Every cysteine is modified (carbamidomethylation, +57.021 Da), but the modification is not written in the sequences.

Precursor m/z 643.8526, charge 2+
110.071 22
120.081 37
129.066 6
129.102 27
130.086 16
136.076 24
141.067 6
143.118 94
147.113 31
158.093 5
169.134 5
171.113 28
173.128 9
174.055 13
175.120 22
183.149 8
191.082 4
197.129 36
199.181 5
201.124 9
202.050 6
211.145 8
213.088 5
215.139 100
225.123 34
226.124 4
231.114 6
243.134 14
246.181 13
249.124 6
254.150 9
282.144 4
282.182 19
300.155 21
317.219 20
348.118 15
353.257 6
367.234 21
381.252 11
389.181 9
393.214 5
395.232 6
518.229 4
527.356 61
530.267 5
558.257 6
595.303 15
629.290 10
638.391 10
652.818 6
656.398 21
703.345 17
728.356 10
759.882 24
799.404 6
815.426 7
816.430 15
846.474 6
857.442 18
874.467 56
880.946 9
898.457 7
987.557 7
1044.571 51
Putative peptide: ELGIW[Dioxidation]EPLAVK
Est. probability: 90%
Modifications: dioxidation on W5
Elemental formula: C60H95N13O18
Calculated monoisotopic mass: 1285.6918 Da
Intensity explained: 63%
Bonds covered: 8 of 10
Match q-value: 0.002
Order taken from the database: E1-L2, P7-L8
Annotation: 129.102 y(1)-18, 130.086 y(1)-17, 143.118 LG-28 internal, 147.113 y(1), 171.113 LG internal, 183.149 PL-28 internal, 211.145 PL internal, 215.139 a(2), 225.123 b(2)-18, 243.134 b(2), 246.181 y(2), 282.144 b(3)-18, 282.182 PLA internal, 300.155 b(3), 317.219 y(3), 348.118 W[Dioxidation]E internal, 381.252 PLAV internal, 389.181 GIW[Dioxidation] internal, 395.232 b(4)-18, 518.229 GIW[Dioxidation]E internal, 527.356 y(5), 558.257 IW[Dioxidation]EP internal, 638.391 y(6)-18, 656.398 y(6), 857.442 y(7)-17, 874.467 y(7), 987.557 y(8), 1044.571 y(9)

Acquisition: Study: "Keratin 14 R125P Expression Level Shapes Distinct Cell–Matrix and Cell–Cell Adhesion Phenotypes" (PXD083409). The sample analysed here came from Homo sapiens. The sample: material: integrin adhesion complexes from keratinocytes; time: 72 h culture; extract: DTBP-crosslinked integrin adhesion complex isolation, in-gel trypsin digestion. Enzyme used for proteolysis: trypsin. Measured on Q Exactive HF.